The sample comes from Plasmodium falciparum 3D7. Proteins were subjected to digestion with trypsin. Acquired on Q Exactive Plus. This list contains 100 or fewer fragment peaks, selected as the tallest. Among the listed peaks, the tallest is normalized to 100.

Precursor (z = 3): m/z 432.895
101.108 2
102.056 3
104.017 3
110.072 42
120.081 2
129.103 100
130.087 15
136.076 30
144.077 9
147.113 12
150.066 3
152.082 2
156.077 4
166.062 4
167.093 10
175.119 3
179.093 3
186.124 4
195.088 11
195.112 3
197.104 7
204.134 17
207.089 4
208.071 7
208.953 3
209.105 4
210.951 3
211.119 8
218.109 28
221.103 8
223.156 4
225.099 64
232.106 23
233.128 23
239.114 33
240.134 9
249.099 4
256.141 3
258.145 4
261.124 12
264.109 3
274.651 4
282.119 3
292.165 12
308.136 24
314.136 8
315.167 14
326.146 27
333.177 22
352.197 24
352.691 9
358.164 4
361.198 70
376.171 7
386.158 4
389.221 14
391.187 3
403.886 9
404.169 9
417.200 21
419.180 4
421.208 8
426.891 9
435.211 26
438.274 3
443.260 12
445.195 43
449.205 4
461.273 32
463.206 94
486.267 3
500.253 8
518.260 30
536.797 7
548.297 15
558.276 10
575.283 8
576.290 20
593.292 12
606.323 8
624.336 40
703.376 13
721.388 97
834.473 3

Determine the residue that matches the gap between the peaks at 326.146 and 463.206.
gap=137.060; residue=histidine (H); residue mass=137.059

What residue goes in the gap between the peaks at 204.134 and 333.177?
Between the peaks lies a gap of 129.043, matching glutamate (E), for which the residue mass is 129.043.

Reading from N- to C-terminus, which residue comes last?
Lysine, K.

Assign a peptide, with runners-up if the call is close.
SHTHIPYKEGK
ID confidence: very strong, 99%
Next best: none in contention

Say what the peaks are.
y1 = 147.113, y2 = 204.134, y3 = 333.177, y3++ = 167.093, y4 = 461.273, y5 = 624.336, y6 = 721.388, y6++ = 361.198, y7 = 834.473, y8++ = 486.267, y9++ = 536.797, y10+++ = 403.886, b2 = 225.099, b3 = 326.146, b4 = 463.206, b4++ = 232.106, b5 = 576.290, y1-H2O = 129.103, y1-NH3 = 130.087, y2-H2O = 186.124, y3-H2O = 315.167, y4-H2O = 443.260, y5-H2O = 606.323, y6-H2O = 703.376, y6-H2O++ = 352.197, b2-H2O = 207.089, b3-H2O = 308.136, b4-H2O = 445.195, b5-H2O = 558.276, a2 = 197.104, a4 = 435.211, a5 = 548.297, prec-H2O+++ = 426.891, internal-HT-CO = 211.119, internal-HT-H2O = 221.103, internal-PY-CO = 233.128, internal-HT = 239.114, internal-KE-H2O = 240.134, internal-KE = 258.145, internal-PY = 261.124, internal-YK = 292.165, internal-HTH-H2O = 358.164, internal-HTH = 376.171, internal-PYK = 389.221, internal-YKE = 421.208, internal-PYKE = 518.260, internal-PYKEG = 575.283, Imm-K = 101.108, Imm-E = 102.056, Imm-H = 110.072, Imm-Y = 136.076